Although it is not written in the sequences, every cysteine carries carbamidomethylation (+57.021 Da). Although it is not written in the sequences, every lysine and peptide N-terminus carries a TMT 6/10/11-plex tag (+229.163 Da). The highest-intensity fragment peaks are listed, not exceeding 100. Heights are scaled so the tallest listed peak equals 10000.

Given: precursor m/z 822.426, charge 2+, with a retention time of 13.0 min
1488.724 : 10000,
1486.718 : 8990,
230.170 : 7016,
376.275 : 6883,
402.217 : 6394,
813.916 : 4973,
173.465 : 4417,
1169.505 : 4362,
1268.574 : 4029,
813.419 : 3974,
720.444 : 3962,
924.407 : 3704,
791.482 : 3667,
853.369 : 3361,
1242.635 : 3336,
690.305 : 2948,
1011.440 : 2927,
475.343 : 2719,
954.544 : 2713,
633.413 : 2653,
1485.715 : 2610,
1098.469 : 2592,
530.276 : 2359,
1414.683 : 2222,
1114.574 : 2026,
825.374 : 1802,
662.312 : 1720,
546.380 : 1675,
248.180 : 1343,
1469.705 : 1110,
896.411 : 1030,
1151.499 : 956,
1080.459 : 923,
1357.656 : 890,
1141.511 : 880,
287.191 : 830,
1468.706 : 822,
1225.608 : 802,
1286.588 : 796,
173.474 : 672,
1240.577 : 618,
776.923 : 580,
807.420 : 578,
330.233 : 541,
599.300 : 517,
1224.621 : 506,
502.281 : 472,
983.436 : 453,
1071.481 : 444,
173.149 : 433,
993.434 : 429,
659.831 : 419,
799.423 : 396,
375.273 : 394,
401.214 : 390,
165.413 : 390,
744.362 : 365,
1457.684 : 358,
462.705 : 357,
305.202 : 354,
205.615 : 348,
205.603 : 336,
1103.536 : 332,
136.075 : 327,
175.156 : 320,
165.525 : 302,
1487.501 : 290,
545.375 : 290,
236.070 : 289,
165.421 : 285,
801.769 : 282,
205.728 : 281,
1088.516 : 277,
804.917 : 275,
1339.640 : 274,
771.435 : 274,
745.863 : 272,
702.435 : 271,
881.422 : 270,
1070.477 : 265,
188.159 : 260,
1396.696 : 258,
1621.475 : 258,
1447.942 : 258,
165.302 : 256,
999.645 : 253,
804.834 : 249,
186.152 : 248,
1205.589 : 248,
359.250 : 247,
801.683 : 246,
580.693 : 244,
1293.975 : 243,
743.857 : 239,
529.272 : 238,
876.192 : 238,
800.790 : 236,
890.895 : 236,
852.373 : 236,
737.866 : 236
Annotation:
ion	m/z
y_1	376.275
y_2	475.343
y_3	546.380
y_4	633.413
y_5	720.444
y_6	791.482
y_7	954.544
y_8	1114.574
y_9	1242.635
y_10	1357.656
b_1	287.191
b_2	402.217
b_3	530.276
b_4	690.305
b_5	853.369
b_6	924.407
b_7	1011.440
b_8	1098.469
b_9	1169.505
b_10	1268.574
y_1-NH3	359.250
y_5-H2O	702.435
y_9-H2O	1224.621
y_9-NH3	1225.608
y_10-H2O	1339.640
b_7-H2O	993.434
b_8-H2O	1080.459
b_9-H2O	1151.499
a_3	502.281
a_4	662.312
a_5	825.374
a_6	896.411
a_7	983.436
a_8	1070.477
a_9	1141.511
a_10	1240.577
prec-H2O++	813.419
prec-NH3++	813.916
Imm-Y	136.075
whole tag	230.170
Putative peptide: GDQCYASSAVK (prob. 99%)
Mods: only the fixed ones; Molecular formula: C64[13C]8H116N16[15N]2O23S; Theoretical neutral mass: 1642.8391 Da; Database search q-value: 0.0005; Source protein: Plasma membrane ATPase (CTHT_0008510, G0S027); Protein's organism: Chaetomium thermophilum; Stretches of unproven order: none

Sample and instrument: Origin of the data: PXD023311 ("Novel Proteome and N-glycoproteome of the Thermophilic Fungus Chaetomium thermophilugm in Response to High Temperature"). Derived from Thermochaetoides thermophila. The sample: strain: CGMCC 3.17990; material: mycelium; medium: CCM medium; time: 3 days growth; temperature: 30, 50 and 55 °C mixed in one TMT set; fraction: 16. The proteins were cleaved with trypsin. Data were collected with HCD fragmentation on Q Exactive Plus.